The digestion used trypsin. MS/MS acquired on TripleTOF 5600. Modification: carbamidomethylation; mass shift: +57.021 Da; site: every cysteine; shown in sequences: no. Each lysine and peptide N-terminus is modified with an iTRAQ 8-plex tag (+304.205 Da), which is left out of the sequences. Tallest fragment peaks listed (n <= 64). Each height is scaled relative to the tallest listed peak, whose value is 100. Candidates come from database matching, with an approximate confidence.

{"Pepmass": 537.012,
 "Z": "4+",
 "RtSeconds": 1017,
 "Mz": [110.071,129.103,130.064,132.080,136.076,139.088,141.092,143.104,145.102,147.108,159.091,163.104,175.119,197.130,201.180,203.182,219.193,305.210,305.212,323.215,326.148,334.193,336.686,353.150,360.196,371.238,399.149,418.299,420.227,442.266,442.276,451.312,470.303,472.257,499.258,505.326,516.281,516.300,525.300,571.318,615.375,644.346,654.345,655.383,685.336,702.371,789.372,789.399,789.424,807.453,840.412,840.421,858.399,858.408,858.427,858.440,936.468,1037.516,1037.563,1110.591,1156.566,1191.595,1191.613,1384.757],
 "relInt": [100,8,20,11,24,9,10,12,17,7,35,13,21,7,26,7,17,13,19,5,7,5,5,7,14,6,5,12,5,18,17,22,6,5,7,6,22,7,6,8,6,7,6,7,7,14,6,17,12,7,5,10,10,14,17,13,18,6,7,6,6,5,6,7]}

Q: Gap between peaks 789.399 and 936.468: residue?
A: The gap is 147.069, which matches phenylalanine (F), residue mass 147.068.

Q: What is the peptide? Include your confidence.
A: HETADIHTFSWGVANR
Est. probability: 99%

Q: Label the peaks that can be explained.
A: 110.071: imm H, 159.091: imm W, 175.119: y1, 305.212: tag ion, 336.686: b3++, 360.196: y3, 442.276: b1, 499.258: y5-NH3, 516.281: y5, 571.318: b2, 654.345: b3-H2O, 685.336: y6-NH3, 702.371: y6, 789.399: y7, 840.412: b5-H2O, 858.427: b5, 936.468: y8, 1037.516: y9, 1156.566: y10-H2O, 1191.613: b8-H2O